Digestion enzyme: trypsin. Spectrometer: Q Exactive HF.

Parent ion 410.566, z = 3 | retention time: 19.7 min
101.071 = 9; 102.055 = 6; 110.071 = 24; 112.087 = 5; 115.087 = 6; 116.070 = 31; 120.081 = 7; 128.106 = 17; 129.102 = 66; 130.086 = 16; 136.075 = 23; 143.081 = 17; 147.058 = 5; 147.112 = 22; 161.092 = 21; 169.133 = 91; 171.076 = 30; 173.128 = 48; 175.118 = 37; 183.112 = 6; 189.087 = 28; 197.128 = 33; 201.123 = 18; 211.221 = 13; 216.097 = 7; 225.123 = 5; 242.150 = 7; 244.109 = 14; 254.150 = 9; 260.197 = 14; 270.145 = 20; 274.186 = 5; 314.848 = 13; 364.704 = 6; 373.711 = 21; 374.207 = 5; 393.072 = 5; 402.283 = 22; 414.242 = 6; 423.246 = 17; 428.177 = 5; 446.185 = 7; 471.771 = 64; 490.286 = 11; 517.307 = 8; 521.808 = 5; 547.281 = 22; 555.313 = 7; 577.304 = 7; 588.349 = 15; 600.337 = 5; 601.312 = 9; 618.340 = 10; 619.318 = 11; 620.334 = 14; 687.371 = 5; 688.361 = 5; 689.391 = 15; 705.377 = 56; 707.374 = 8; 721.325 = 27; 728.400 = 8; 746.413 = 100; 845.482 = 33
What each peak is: y1 +R = 175.118, y2 +V = 274.186, y3 +K = 402.283, y4 +D = 517.307, y5 +A = 588.349, y6 +T = 689.391, y7 +G = 746.413, y7 2+ = 373.711, y8 +V = 845.482, y8 2+ = 423.246, y9 2+ +P = 471.771, y9 3+ = 314.848, b2 +ST = 189.087, y7-H2O = 728.400, y7-H2O 2+ = 364.704, y8-H2O 2+ = 414.242, b2-H2O = 171.076, b3-H2O = 270.145, a2 = 161.092, internal PVG = 254.150, imm(R-NH3) = 112.087
Plausible peptides:
1. STVPVGTADKVR 99%
Mods: none | Explained intensity: 40% | Bond coverage: 10 of 11